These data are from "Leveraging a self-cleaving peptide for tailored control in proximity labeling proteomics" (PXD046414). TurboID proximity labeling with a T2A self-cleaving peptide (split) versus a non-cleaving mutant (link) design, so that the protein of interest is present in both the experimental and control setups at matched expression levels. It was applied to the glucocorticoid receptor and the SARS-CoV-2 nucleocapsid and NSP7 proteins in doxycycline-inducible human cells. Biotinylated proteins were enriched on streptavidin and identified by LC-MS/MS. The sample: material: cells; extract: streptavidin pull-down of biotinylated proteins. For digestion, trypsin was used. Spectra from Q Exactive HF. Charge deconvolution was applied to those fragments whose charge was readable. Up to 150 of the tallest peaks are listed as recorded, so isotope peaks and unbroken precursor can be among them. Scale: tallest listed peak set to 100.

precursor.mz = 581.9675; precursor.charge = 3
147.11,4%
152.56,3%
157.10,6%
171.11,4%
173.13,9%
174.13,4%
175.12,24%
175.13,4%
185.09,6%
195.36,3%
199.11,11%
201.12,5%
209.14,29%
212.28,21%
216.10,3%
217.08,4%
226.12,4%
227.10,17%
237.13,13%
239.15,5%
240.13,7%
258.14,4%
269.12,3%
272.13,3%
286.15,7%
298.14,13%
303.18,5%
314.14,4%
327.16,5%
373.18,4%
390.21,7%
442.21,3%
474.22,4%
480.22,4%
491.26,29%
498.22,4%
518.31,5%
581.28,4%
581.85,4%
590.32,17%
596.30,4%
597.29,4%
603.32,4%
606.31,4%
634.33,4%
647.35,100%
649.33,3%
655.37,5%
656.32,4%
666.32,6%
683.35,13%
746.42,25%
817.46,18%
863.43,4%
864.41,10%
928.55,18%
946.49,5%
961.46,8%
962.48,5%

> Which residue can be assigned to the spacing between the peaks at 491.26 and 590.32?
The gap is 99.06, which matches valine (V), residue mass 99.07.

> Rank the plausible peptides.
QKEEVSPEAVGVTSQR
Confidence in the match: firm

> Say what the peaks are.
157.10 internal-VG, 171.11 internal-AV, 173.13 internal-VT-CO, 175.12 y1, 185.09 b3-NH3++, 199.11 internal-PE-CO, 201.12 internal-VT, 216.10 internal-SQ, 227.10 internal-PE, 239.15 b2-H2O, 240.13 b2-NH3, 258.14 internal-KE, 286.15 y2-NH3, 298.14 internal-PEA, 303.18 y2, 314.14 internal-SPE, 373.18 y3-NH3, 390.21 y3, 474.22 y4-NH3, 491.26 y4, 498.22 b4-NH3, 590.32 y5, 596.30 b5-H2O, 597.29 b5-NH3, 647.35 y6, 746.42 y7, 817.46 y8, 946.49 y9

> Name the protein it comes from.
Transcription intermediary factor 1-alpha (TRIM24, O15164), residues 204 to 219.

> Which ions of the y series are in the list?
y1, y2, y3, y4, y5, y6, y7, y8 and y9.